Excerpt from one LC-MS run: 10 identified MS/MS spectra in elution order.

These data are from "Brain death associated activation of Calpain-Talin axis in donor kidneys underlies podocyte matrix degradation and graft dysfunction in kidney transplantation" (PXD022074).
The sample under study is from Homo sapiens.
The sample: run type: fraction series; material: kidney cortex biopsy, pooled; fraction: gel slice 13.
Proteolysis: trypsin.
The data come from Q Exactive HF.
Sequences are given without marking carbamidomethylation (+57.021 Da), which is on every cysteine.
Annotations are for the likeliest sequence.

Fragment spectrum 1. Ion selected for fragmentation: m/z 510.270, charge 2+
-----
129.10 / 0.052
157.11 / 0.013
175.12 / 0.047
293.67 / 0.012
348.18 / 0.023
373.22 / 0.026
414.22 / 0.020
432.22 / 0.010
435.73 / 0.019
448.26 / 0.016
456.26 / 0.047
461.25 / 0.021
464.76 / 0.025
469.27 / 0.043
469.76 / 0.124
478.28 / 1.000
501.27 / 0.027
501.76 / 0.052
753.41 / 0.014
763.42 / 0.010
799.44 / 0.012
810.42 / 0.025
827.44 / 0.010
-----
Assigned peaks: 157.11 = y1-H2O; 175.12 = y1; 293.67 = y5 2+; 373.22 = y3; 478.28 = precursor-CH4SO 2+; 501.27 = precursor-H2O 2+; 501.76 = precursor-NH3 2+
Top hit: KGM[Oxidation]TGRPTR 0.90
Protein match: Cytosol aminopeptidase (LAP3, P28838); Organism: Homo sapiens

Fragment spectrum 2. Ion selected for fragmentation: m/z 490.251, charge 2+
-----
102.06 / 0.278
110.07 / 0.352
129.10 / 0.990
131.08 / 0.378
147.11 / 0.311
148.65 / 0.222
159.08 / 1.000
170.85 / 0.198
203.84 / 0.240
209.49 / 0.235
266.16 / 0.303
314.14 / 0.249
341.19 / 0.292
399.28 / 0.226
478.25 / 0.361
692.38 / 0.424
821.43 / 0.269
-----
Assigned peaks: 102.06 = imm E; 110.07 = imm H; 129.10 = y1-H2O; 131.08 = a2; 147.11 = y1; 159.08 = b2; 266.16 = y2-H2O; 341.19 = y3; 478.25 = y4; 692.38 = y6; 821.43 = y7
Top hit: TGETIHGHK 0.99
Protein match: Ribokinase (RBKS, Q9H477); Organism: Homo sapiens

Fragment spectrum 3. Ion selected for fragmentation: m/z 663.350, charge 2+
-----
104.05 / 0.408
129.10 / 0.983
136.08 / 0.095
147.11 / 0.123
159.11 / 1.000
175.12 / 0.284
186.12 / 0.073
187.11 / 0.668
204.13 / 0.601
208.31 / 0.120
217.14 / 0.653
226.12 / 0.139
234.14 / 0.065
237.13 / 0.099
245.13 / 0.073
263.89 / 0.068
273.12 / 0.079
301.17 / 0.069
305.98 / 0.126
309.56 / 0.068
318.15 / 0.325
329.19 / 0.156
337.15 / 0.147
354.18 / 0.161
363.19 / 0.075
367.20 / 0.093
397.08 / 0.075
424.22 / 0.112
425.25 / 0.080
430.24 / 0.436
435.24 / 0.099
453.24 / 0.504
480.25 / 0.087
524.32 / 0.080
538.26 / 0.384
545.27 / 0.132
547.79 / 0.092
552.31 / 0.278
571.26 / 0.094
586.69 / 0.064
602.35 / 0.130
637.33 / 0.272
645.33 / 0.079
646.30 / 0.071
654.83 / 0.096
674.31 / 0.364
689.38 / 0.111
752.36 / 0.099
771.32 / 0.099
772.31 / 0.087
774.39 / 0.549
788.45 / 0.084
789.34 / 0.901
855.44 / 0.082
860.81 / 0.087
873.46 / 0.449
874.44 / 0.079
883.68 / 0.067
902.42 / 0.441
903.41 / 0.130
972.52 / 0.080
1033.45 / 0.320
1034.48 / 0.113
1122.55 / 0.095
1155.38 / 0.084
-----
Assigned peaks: 129.10 = y1-H2O; 136.08 = imm Y; 147.11 = y1; 186.12 = y2-H2O; 187.11 = y2-NH3; 204.13 = y2; 337.15 = b3-NH3; 354.18 = b3; 367.20 = y3; 424.22 = y4; 435.24 = b4-H2O; 453.24 = b4; 480.25 = b9 2+; 524.32 = a5; 538.26 = y5; 552.31 = b5; 637.33 = y6; 654.83 = precursor-NH3 2+; 689.38 = b6; 774.39 = y7; 788.45 = b7; 873.46 = y8; 972.52 = y9; 1122.55 = b10
Top hit: [Gln->pyro-Glu]-QNKVVHVNGYGK 0.99
Protein match: Dihydrolipoyl dehydrogenase, mitochondrial (DLD, P09622); Organism: Homo sapiens

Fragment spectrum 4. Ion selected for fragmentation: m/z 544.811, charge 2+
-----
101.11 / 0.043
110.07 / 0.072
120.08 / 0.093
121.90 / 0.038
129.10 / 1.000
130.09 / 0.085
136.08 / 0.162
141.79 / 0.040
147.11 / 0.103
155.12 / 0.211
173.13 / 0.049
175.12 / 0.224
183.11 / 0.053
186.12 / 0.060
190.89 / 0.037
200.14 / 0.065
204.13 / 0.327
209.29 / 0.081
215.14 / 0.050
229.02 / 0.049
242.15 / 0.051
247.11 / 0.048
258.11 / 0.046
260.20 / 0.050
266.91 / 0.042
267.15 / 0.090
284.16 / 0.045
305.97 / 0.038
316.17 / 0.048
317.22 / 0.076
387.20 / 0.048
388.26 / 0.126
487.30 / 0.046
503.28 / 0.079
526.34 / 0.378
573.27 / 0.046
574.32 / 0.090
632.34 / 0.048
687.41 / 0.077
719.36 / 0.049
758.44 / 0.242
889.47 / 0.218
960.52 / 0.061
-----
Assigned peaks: 101.11 = a1; 129.10 = y1-H2O; 130.09 = y1-NH3; 147.11 = y1; 183.11 = b2-NH3; 186.12 = y2-H2O; 200.14 = b2; 204.13 = y2; 242.15 = internal ALG; 316.17 = internal MAI; 317.22 = y3; 388.26 = y4; 503.28 = y5; 574.32 = y6; 687.41 = y7; 758.44 = y8; 889.47 = y9; 960.52 = y10
Top hit: KAMAIADALGK 0.99

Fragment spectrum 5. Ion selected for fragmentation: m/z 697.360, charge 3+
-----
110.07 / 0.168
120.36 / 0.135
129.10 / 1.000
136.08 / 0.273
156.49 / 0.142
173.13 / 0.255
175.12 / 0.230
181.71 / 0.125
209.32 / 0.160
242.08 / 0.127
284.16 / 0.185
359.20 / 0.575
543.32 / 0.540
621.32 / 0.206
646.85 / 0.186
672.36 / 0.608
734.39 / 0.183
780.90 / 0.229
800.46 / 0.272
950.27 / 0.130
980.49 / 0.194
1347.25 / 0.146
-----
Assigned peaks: 110.07 = imm H; 136.08 = imm Y; 173.13 = a2; 175.12 = y1; 284.16 = b3-H2O; 359.20 = y3; 543.32 = y5; 646.85 = y11 2+; 672.36 = y6; 780.90 = y13 2+; 800.46 = y7; 980.49 = b9-H2O
Top hit: LSTVEHMTVYEKEAIPSR 0.90
Protein match: Glycerophosphocholine cholinephosphodiesterase ENPP6 (ENPP6, Q6UWR7); Organism: Homo sapiens

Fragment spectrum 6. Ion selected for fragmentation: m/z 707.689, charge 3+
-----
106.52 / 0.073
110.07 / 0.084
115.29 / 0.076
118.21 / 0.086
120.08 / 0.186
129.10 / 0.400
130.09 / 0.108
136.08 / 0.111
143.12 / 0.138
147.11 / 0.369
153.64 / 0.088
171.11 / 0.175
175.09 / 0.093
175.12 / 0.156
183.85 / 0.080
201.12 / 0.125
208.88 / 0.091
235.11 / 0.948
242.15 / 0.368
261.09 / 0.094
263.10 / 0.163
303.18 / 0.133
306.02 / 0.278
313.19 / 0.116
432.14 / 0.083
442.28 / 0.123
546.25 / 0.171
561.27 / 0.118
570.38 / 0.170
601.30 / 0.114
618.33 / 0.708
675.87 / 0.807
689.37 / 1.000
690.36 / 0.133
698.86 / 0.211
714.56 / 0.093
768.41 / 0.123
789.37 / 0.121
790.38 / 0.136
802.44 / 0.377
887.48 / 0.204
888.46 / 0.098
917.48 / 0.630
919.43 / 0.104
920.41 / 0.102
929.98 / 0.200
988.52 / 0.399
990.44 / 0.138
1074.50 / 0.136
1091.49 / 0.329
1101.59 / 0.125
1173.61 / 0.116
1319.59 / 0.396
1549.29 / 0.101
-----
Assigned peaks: 120.08 = imm F; 129.10 = y1-H2O; 130.09 = y1-NH3; 147.11 = y1; 235.11 = a2; 263.10 = b2; 546.25 = b10 2+; 601.30 = y5-NH3; 618.33 = y5; 689.37 = y6; 802.44 = y7; 917.48 = y8; 929.98 = y17 2+; 990.44 = b9; 1091.49 = b10; 1319.59 = b12
Top hit: DFSGRPQMATLDIASNNRK 0.90
Protein match: Steroid 17-alpha-hydroxylase/17,20 lyase (CYP17A1, P05093); Organism: Homo sapiens
Another precursor seems to contribute: VAAALTAMDKPLGR, 2+, precursor 707.40. Ions: 171.11 = b2; 175.12 = y1; 242.15 = b3; 313.19 = b4; 442.28 = y4; 887.48 = y8; 988.52 = y9

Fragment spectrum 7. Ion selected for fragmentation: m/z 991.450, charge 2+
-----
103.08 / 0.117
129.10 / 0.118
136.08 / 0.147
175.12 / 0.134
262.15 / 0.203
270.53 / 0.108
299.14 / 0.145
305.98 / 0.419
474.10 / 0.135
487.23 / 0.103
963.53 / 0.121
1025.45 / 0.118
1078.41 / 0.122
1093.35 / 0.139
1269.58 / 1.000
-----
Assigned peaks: 136.08 = imm Y; 175.12 = y1; 262.15 = y2; 299.14 = a2; 1025.45 = y9; 1269.58 = y11
Top hit: YYGESLPFGDNSFKDSR 0.90
Protein match: Lysosomal Pro-X carboxypeptidase (PRCP, P42785); Organism: Homo sapiens

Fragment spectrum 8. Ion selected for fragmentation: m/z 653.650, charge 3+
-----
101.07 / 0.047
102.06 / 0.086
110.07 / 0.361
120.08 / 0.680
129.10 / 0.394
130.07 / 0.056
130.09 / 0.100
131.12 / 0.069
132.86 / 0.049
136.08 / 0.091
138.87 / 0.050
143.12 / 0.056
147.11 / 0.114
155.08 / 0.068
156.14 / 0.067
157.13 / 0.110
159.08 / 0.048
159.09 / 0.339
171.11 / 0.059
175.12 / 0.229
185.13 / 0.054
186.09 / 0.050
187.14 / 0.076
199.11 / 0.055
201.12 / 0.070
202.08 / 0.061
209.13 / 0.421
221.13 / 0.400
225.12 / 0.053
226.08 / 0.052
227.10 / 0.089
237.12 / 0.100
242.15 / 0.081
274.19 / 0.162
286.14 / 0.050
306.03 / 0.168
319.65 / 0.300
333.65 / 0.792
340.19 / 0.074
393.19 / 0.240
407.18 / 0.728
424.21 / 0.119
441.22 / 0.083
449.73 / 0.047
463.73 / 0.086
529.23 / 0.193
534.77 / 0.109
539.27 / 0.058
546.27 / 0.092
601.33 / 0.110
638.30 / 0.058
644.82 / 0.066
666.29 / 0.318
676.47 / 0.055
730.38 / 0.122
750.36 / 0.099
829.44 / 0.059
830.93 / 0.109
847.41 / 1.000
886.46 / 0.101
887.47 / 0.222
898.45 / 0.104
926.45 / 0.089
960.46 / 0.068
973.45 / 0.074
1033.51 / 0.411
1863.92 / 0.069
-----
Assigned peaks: 102.06 = imm E; 110.07 = imm H; 120.08 = imm F; 155.08 = internal PG; 159.09 = imm W; 175.12 = y1; 186.09 = internal NA; 333.65 = b6 2+; 407.18 = b7 2+; 424.21 = y8 2+; 463.73 = b8 2+; 529.23 = b5; 546.27 = y5; 638.30 = a6; 666.29 = b6; 750.36 = y7; 847.41 = y8; 898.45 = a8; 926.45 = b8
Top hit: RDEAGHFLWPGFGENAR 0.99
Protein match: Phosphoenolpyruvate carboxykinase [GTP], mitochondrial (PCK2, Q16822); Organism: Homo sapiens

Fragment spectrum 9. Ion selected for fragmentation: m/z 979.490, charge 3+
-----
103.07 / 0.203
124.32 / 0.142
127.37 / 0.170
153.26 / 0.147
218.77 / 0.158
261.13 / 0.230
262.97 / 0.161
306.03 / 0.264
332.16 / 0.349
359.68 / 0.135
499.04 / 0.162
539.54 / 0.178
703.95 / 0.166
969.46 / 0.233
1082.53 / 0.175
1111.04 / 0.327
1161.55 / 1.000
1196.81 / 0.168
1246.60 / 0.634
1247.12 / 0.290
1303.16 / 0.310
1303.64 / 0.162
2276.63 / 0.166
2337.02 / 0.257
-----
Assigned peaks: 261.13 = b2; 332.16 = b3; 969.46 = y17 2+; 1082.53 = y19 2+; 1111.04 = y20 2+; 1161.55 = y21 2+; 1246.60 = y23 2+; 1303.16 = y24 2+
Top hit: M[Oxidation]LALGITGPEGHELCRPEAVEAEATLR 0.90
Protein match: Dihydropyrimidinase (DPYS, Q14117); Organism: Homo sapiens

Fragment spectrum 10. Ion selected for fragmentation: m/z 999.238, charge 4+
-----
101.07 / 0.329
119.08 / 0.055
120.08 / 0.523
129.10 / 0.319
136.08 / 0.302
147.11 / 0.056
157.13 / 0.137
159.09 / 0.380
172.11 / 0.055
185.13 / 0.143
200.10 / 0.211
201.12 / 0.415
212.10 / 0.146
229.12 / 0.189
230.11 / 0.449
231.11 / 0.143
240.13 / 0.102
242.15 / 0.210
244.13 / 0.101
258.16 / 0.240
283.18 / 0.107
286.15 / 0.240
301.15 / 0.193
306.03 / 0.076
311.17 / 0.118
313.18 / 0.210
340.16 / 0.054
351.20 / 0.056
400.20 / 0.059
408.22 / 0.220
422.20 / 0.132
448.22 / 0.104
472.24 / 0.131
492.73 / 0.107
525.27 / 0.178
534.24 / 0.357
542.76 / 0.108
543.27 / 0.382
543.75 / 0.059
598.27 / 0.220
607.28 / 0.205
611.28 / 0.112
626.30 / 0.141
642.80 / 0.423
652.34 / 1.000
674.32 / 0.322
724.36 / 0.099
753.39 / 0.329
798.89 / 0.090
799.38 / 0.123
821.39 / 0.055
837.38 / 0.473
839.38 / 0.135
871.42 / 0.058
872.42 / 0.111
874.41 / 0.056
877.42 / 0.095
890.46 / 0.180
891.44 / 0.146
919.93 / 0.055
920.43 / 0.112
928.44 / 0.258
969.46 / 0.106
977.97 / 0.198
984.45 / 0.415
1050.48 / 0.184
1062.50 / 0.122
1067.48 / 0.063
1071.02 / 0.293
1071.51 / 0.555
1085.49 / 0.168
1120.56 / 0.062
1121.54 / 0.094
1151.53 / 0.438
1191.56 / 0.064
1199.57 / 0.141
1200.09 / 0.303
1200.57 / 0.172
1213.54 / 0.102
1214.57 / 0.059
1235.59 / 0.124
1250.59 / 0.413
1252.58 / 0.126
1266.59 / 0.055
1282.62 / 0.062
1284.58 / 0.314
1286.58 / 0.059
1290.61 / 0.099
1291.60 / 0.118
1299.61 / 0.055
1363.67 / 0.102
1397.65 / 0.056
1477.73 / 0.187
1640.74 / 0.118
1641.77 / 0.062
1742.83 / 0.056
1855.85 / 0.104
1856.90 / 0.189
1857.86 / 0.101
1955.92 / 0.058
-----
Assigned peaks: 101.07 = imm Q; 120.08 = imm F; 129.10 = y1-H2O; 136.08 = imm Y; 147.11 = y1; 157.13 = internal AL-CO; 159.09 = imm W; 172.11 = internal QA-CO; 185.13 = internal AL; 200.10 = internal QA; 201.12 = a2; 212.10 = internal TQ-H2O; 229.12 = b2; 230.11 = internal TQ; 242.15 = internal LQ; 244.13 = internal DK; 258.16 = internal VW-CO; 286.15 = internal VW; 301.15 = internal TQA; 313.18 = internal QAL; 351.20 = y3; 400.20 = internal WVN; 408.22 = y4; 448.22 = internal FTQA; 472.24 = b4; 492.73 = b8 2+; 525.27 = b5-H2O; 534.24 = b9-H2O 2+; 543.27 = b5; 598.27 = b10-H2O 2+; 607.28 = b10 2+; 642.80 = b11 2+; 652.34 = y6; 674.32 = b6; 753.39 = y7; 798.89 = b14 2+; 799.38 = b14 2+ isotope; 837.38 = b7; 871.42 = y15 2+; 890.46 = y8; 919.93 = y16-NH3 2+; 920.43 = y16-NH3 2+ isotope; 928.44 = y16 2+; 969.46 = y17-NH3 2+; 977.97 = y17 2+; 984.45 = b8; 1050.48 = y9; 1062.50 = y18-NH3 2+; 1067.48 = b9-H2O; 1071.02 = y18 2+; 1085.49 = b9; 1120.56 = y19 2+; 1151.53 = y10; 1199.57 = y21 2+; 1213.54 = b10; 1250.59 = y11; 1266.59 = b11-H2O; 1284.58 = b11; 1290.61 = y23-NH3 2+; 1363.67 = y12; 1397.65 = b12; 1477.73 = y13; 1855.85 = y16
Top hit: DLDKAMYFTQALQAGTVWVNTYNIVTCHTPFGGFK 0.99
Protein match: Aldehyde dehydrogenase X, mitochondrial (ALDH1B1, P30837); Organism: Homo sapiens